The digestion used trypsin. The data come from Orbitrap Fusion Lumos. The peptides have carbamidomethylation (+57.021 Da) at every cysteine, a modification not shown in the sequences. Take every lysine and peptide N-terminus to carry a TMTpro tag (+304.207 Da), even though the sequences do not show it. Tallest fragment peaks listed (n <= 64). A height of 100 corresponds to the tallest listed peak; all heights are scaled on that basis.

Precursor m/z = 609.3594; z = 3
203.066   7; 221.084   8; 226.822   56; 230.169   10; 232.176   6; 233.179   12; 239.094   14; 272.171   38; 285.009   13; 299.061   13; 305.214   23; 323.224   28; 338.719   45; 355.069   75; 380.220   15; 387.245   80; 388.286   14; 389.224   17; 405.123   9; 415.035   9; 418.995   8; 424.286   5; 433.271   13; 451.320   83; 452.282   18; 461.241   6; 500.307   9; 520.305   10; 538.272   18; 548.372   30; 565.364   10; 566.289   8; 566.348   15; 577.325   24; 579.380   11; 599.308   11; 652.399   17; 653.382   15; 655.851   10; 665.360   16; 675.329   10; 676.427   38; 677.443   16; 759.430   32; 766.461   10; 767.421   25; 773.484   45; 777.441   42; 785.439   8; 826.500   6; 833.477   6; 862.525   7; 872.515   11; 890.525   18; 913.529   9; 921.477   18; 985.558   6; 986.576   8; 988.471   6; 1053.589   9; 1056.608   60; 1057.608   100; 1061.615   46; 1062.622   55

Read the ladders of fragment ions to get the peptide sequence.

At charge 3+, a precursor m/z of 609.3594 gives a neutral mass of 1825.056 Da.

y series | from C-terminus | start H2O + H+ (19.018):
y1 451.320: +432.302 = K(+304.21)
y2 579.380: +128.060 = Q
y3 676.427: +97.047 = P
y4 773.484: +97.057 = P
Interval from the last y ion to the full peptide (MH+): 1052.58 = a gap (residues unknown)

b series read N-terminus first; origin at a proton (1.007):
b1 433.271: +432.264 = Q with the terminal +304.21
b2 520.305: +87.034 = S
b3 577.325: +57.020 = G
b5 777.441: +200.116 = a gap (could be L/I + S, or T + V, in either order)
b6 890.525: +113.084 = L/I
b7 1053.589: +163.064 = Y

Reading, N- to C-terminus: QSG[200.116 Da]LYPPQK (unresolved stretches are given as masses). L is written for L/I.

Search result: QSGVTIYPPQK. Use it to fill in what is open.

200.116 = VT (calculated 200.116)
Peptide mass: 1825.059 Da (calculated).

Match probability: 0.99
Fragment matches: [(305.214, "cleaved tag"), (338.719, "y3^2"), (387.245, "y4^2"), (433.271, "b1"), (451.320, "y1"), (520.305, "b2"), (577.325, "b3"), (579.380, "y2"), (676.427, "y3"), (759.430, "b5-H2O"), (773.484, "y4"), (777.441, "b5"), (862.525, "a6"), (872.515, "b6-H2O"), (890.525, "b6"), (1053.589, "b7")]